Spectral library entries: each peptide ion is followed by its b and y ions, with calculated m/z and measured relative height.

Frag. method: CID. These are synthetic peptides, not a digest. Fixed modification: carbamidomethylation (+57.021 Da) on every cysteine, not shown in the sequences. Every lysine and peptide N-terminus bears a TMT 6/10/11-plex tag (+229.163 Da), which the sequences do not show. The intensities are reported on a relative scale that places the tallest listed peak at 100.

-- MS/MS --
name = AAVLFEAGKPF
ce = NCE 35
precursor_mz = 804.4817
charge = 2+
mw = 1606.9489
m/e int assignment
301.207 3 b1
372.244 6 b2
471.313 9 b3
584.397 9 b4
620.397 1 y3
673.416 100 b9^2
677.418 6 y4
721.942 5 b10^2
731.465 6 b5
748.456 8 y5
860.508 7 b6
877.498 3 y6
931.545 5 b7
988.567 3 b8
1024.567 8 y7
1137.651 7 y8
1236.719 2 y9
1307.756 2 y10
1345.824 1 b9

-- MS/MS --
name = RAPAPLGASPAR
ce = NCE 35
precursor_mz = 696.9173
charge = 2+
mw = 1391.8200
m/e int assignment
343.209 10 y3
386.271 49 b1
418.271 3 b6^2
430.241 8 y4
446.782 5 b7^2
457.308 16 b2
468.767 4 y10^2
482.301 5 b8^2
501.278 3 y5
504.285 2 y11^2
525.817 20 b9^2
554.361 2 b3
558.299 7 y6
574.343 5 b10^2
609.861 28 b11^2
625.398 14 b4
671.383 3 y7
768.436 12 y8
835.535 7 b6
839.473 3 y9
892.557 6 b7
936.526 72 y10
963.594 10 b8
1007.563 100 y11
1050.626 20 b9
1147.678 2 b10
1218.716 33 b11

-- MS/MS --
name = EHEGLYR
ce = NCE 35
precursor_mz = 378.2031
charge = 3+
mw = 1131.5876
m/e int assignment
169.595 1 y2^2
175.119 24 y1
226.137 6 y3^2
248.639 52 b2^2
254.648 4 y4^2
313.161 83 b3^2
319.169 4 y5^2
338.182 33 y2
341.672 39 b4^2
359.213 31 b1
387.698 4 y6^2
398.214 9 b5^2
451.266 15 y3
479.745 3 b6^2
496.272 88 b2
508.288 100 y4
637.330 33 y5
682.336 2 b4

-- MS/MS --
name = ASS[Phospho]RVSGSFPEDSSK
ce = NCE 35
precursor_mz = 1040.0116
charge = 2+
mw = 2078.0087
m/e int assignment
301.207 2 b1
376.276 32 y1
463.308 9 y2
477.734 1 b7^2
519.769 3 y7^2
550.340 100 y3
555.238 2 b3
563.285 3 y8^2
591.796 3 y9^2
594.784 3 b9^2
635.312 5 y10^2
643.311 4 b10^2
665.367 16 y4
684.846 3 y11^2
711.339 7 b4
762.896 7 y12^2
765.345 8 b12^2
794.409 5 y5
808.861 9 b13^2
810.407 13 b5
846.396 9 y13^2
852.377 21 b14^2
889.912 18 y14^2
891.462 53 y6
897.439 7 b6
954.461 34 b7
1041.493 1 b8
1125.562 12 y8
1182.584 15 y9
1188.561 17 b9
1269.616 9 y10
1285.614 4 b10
1368.684 5 y11
1414.656 12 b11
1524.786 9 y12
1529.683 46 b12
1616.715 2 b13
1691.784 2 y13
1703.748 9 b14
1778.816 2 y14

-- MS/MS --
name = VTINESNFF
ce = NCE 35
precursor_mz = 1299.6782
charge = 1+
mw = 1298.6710
m/e int assignment
427.198 2 y3
430.286 34 b2
543.370 52 b3
643.272 4 y5
657.413 56 b4
757.315 5 y6
786.456 99 b5
870.399 3 y7
873.488 54 b6
971.447 31 y8
987.531 100 b7
1134.599 84 b8

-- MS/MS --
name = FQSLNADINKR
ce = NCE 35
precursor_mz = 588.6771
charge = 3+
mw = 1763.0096
m/e int assignment
175.119 1 y1
323.714 2 y3^2
377.239 4 b1
380.256 100 y4^2
437.769 2 y5^2
473.288 3 y6^2
505.297 5 b2
530.309 2 y7^2
592.329 2 b3
630.367 7 y9^2
646.420 1 y3
694.396 8 y10^2
705.413 5 b4
759.504 2 y4
795.456 10 b10^2
819.456 5 b5
874.531 1 y5
890.493 2 b6
1005.520 35 b7

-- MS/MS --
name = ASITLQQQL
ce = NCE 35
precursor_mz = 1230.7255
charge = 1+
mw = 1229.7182
m/e int assignment
388.239 9 b2
501.323 22 b3
516.278 1 y4
602.371 39 b4
715.455 50 b5
730.409 2 y6
843.493 88 y7
930.525 2 y8
971.572 86 b7
1099.631 100 b8

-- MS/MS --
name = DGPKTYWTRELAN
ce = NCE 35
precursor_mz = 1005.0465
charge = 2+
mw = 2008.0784
m/e int assignment
317.182 3 y3
345.197 10 b1
602.326 4 y5
653.863 1 b7^2
704.387 1 b8^2
755.914 1 y10^2
782.438 6 b9^2
804.441 1 y11^2
832.952 100 y12^2
846.959 16 b10^2
856.529 4 b4
889.453 7 y7
903.501 10 b11^2
939.020 22 b12^2
957.577 1 b5
1052.516 3 y8
1120.640 1 b6
1153.564 3 y9
1306.720 1 b7
1664.896 6 y12

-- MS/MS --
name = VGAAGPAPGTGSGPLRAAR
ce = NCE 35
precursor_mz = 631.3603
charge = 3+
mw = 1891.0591
m/e int assignment
246.156 1 y2
317.193 4 y3
329.239 12 b1
342.219 2 y6^2
370.730 4 y7^2
386.260 7 b2
414.246 2 y8^2
442.757 4 y9^2
457.297 15 b3
473.294 3 y4
493.281 3 y10^2
528.334 17 b4
570.318 36 y12^2
585.356 47 b5
586.378 13 y5
605.836 4 y13^2
654.363 13 y14^2
683.431 29 y6
718.392 22 y16^2
740.453 2 y7
753.446 66 b7
782.421 100 y18^2
788.444 13 b16^2
823.962 11 b17^2
827.485 2 y8
850.498 8 b8
859.481 51 b18^2
884.506 3 y9
907.520 3 b9
985.554 1 y10
1008.568 2 b10
1042.575 2 y11
1139.628 3 y12
1152.621 1 b12
1209.642 1 b13

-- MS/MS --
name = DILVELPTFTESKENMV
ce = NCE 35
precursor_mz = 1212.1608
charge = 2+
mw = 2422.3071
m/e int assignment
345.197 10 b1
458.281 14 b2
492.212 1 y4
571.365 41 b3
657.334 16 y9^2
670.434 42 b4
707.858 1 y10^2
756.384 4 y11^2
799.476 90 b5
812.926 4 y12^2
849.470 10 y5
877.448 3 y13^2
912.560 67 b6
926.982 6 y14^2
936.502 12 y6
966.558 16 b13^2
983.524 17 y15^2
1009.613 6 b7
1031.080 11 b14^2
1040.066 3 y16^2
1065.545 16 y7
1088.101 21 b15^2
1110.661 7 b8
1153.621 31 b16^2
1166.592 26 y8
1257.729 3 b9
1313.661 7 y9
1414.708 6 y10
1487.819 2 b11
1511.761 100 y11
1624.845 24 y12
1753.888 26 y13
1852.956 10 y14
1966.040 3 y15

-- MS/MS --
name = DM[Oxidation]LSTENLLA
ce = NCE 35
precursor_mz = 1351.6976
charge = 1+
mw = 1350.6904
m/e int assignment
492.233 4 b2
605.317 5 b3
692.349 6 b4
747.388 1 y7
793.396 5 b5
860.472 1 y8
922.439 19 b6
1007.508 19 y9
1036.482 32 b7
1149.566 77 b8
1262.650 100 b9

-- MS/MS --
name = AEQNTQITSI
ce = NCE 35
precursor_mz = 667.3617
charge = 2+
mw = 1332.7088
m/e int assignment
219.134 7 y2
301.207 2 b1
320.182 16 y3
430.250 2 b2
433.266 8 y4
558.308 100 b3
561.324 7 y5
773.399 5 b5
901.458 23 b6
904.473 3 y8
1014.542 57 b7
1115.589 13 b8